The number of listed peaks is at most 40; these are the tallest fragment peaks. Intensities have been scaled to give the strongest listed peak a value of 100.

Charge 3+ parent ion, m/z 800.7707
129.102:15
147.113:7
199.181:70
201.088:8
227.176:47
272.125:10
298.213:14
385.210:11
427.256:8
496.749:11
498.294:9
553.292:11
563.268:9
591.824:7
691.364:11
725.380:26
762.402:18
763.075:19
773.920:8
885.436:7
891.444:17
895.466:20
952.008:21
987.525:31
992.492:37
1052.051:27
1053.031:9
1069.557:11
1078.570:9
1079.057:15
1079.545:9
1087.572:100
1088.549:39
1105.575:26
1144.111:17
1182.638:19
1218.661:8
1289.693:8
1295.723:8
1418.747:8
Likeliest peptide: ILAEALNEKEAILTEAKEEASK
How sure: 0.99
Modifications: none; Elemental formula: C104H178N26O38; Calculated monoisotopic mass: 2399.2795 Da; Error: +4.5 ppm; Matched intensity: 95%; Backbone bonds with an ion: 17 of 21; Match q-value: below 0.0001; Source protein: A-type ATP synthase subunit E (atpE, Q6LYF0); Protein positions: 21-42; Neutral mass: 2399.290 Da
Fragment ions: 129.102 y1-H2O, 147.113 y1, 199.181 a2, 201.088 internal-AE, 227.176 b2, 272.125 internal-AEA, 298.213 b3, 385.210 internal-LAEA, 427.256 b4, 496.749 y9 2+, 498.294 b5, 553.292 y10 2+, 563.268 y5, 591.824 b11 2+, 691.364 y6, 725.380 y20 3+, 762.402 y7, 763.075 y21 3+, 773.920 y14 2+, 891.444 y8, 895.466 y16 2+, 952.008 y17 2+, 987.525 y18 2+, 992.492 y9, 1052.051 y19 2+, 1078.570 y20-H2O 2+, 1079.057 y20-NH3 2+, 1087.572 y20 2+, 1088.549 y10-NH3, 1105.575 y10, 1144.111 y21 2+, 1182.638 b11, 1218.661 y11, 1289.693 y12, 1295.723 b12, 1418.747 y13

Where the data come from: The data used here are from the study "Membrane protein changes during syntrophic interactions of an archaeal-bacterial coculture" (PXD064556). Species listed for the study: Nitratidesulfovibrio vulgaris str. Hildenborough and Methanococcus maripaludis S2. Proteolysis was carried out with trypsin. Precursors were fragmented using HCD; instrument: Orbitrap Exploris 480.